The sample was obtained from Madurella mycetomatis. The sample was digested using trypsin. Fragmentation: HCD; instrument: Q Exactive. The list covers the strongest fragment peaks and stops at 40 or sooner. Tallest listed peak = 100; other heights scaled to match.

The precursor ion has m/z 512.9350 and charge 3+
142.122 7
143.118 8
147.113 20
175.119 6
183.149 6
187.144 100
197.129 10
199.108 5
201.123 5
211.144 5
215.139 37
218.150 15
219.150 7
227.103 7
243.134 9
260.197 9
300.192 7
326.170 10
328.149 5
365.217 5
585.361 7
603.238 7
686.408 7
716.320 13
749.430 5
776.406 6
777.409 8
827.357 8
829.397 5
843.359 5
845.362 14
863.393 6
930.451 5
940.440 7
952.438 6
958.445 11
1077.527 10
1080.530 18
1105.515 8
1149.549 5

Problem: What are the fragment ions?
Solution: 147.113 y1; 187.144 a2; 197.129 b2-H2O; 201.123 y2-NH3; 215.139 b2; 218.150 y2; 243.134 int(LE); 326.170 b3-H2O; 365.217 y3; 749.430 y6; 1080.530 y9

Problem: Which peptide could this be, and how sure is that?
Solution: TLELSEDRDLFAK [99%]

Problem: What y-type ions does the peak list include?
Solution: y1, y2, y3, y6 and y9.